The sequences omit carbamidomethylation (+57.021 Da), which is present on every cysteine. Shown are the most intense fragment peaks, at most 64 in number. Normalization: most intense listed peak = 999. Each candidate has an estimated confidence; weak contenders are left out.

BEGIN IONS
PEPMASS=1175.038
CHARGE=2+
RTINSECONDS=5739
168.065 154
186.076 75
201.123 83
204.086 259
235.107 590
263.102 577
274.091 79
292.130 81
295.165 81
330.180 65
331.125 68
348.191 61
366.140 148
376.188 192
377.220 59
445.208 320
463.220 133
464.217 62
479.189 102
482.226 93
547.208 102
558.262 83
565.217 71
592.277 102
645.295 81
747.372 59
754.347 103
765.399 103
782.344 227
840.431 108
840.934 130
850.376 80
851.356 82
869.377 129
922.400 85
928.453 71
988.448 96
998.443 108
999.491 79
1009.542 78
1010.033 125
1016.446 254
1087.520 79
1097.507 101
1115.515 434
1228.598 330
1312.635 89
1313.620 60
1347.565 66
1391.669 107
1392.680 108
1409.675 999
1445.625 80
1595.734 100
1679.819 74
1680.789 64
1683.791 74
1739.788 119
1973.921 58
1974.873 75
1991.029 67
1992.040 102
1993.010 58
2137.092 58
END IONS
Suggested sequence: DFISFGSGEPPASEYHSFVLY
Posterior probability: 99%
Chemical formula: C111H149N23O34 | Explained intensity: 49% | Organism: Homo sapiens
Marked peaks:
295.165: y2
765.399: y6
928.453: y7
1312.635: y11
1409.675: y12
1595.734: y14
1739.788: y16
1973.921: y18
263.102: b2
376.188: b3
463.220: b4
754.347: b7
747.372: y6-H2O
1391.669: y12-H2O
445.208: b4-H2O
592.277: b5-H2O
922.400: b9-H2O
235.107: a2
348.191: a3
201.123: internal IS
292.130: internal SFG
331.125: internal GSGE
482.226: internal PPASE
1392.680: y12-H2O isotope

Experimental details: Source organism: Homo sapiens. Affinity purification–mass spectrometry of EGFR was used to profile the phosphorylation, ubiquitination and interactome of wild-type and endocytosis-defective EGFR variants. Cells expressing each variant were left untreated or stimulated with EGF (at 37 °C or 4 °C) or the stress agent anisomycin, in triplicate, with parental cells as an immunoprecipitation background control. The sample: material: cells; genotype: wild type EGFR; extract: EGFR immunoprecipitate; method: AP-MS, Q Exactive. The method of fragmentation was HCD.